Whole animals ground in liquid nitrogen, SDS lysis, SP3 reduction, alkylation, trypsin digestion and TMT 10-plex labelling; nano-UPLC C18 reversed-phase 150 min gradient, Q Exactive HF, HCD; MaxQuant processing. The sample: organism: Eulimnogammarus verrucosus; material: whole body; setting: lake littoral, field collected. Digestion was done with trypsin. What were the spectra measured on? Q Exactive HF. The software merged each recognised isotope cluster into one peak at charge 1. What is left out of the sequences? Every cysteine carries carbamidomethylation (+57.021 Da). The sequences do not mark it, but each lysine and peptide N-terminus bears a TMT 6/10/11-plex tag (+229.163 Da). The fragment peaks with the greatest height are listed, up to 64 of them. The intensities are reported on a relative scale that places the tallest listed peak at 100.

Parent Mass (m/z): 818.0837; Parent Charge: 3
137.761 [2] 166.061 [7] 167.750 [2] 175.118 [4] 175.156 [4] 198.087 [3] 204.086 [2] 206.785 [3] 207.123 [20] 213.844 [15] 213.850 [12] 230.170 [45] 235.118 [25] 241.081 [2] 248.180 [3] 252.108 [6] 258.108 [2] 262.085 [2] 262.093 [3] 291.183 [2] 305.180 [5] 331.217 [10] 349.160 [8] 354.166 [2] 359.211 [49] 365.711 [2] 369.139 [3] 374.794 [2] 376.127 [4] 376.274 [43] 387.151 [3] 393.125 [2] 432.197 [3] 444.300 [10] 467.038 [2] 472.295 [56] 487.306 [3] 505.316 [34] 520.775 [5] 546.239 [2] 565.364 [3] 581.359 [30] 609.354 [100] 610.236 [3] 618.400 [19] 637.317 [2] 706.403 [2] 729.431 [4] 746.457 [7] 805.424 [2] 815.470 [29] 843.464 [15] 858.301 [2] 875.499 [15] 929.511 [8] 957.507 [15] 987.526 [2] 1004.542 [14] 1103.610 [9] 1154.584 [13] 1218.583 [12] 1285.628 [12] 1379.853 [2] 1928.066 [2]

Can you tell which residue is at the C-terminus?
Lysine, written K.

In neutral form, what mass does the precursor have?
Neutral mass = 3 × (m/z − 1.00728) = 2451.229 Da.

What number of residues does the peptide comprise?
Number of residues: 16.

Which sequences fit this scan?
1) EIHPHNM[+15.9949]NMVEEQIEK [very likely, 95%]

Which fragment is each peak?
207.123 internal HP-CO, 230.170 cleaved tag, 235.118 internal HP, 252.108 internal HN, 258.108 internal EQ, 262.085 internal NM[+15.9949], 305.180 b3^2+, 331.217 a1, 349.160 internal PHN, 359.211 b1, 369.139 internal EEQ-H2O, 376.127 internal NM[+15.9949]N, 376.274 y1, 387.151 internal EEQ, 393.125 internal M[+15.9949]NM, 444.300 a2, 472.295 b2, 487.306 y2-H2O, 505.316 y2, 581.359 a3, 609.354 b3, 610.236 internal PHNM[+15.9949]N, 618.400 y3, 706.403 b4, 729.431 y4-NH3, 746.457 y4, 815.470 a5, 843.464 b5, 875.499 y5, 929.511 a6, 957.507 b6, 1004.542 y6, 1103.610 y7, 1154.584 b8-CH4SO, 1218.583 b8, 1285.628 b9-CH4SO

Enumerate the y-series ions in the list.
y1, y2, y3, y4, y5, y6 and y7.

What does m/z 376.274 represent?
At m/z 376.274 the ion is y1, which denotes the last residue (K), charge 1+.

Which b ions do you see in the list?
b1, b2, b3, b4, b5, b6 and b8.